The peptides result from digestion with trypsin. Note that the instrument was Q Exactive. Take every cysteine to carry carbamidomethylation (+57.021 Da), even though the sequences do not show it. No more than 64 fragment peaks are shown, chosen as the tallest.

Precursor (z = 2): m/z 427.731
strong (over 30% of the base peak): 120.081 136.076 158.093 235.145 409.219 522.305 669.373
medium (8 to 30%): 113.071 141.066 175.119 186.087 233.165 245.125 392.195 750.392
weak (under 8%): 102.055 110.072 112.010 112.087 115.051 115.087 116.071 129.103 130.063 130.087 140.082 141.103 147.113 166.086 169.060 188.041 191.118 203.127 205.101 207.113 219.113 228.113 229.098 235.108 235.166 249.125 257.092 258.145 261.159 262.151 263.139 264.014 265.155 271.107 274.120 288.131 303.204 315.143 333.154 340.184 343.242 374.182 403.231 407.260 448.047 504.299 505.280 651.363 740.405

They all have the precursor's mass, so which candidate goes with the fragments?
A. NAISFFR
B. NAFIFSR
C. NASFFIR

Chosen: B (NAFIFSR). b and y ions matched in the spectrum: 4 for A, 8 for B and 4 for C.

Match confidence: very high, 99%
Ion assignments: immonium R-NH3 (112.087); immonium F (120.081); a2 (158.093); b2-NH3 (169.060); y1 (175.119); b2 (186.087); int. AF-CO (191.118); int. FS-CO (207.113); int. AF (219.113); int. FI-CO (233.165); int. FS (235.108); y2-NH3 (245.125); int. FI (261.159); y2 (262.151); b3-H2O (315.143); b3 (333.154); y3-NH3 (392.195); y3 (409.219); y4-H2O (504.299); y4-NH3 (505.280); y4 (522.305); y5-H2O (651.363); y5 (669.373); y6 (740.405)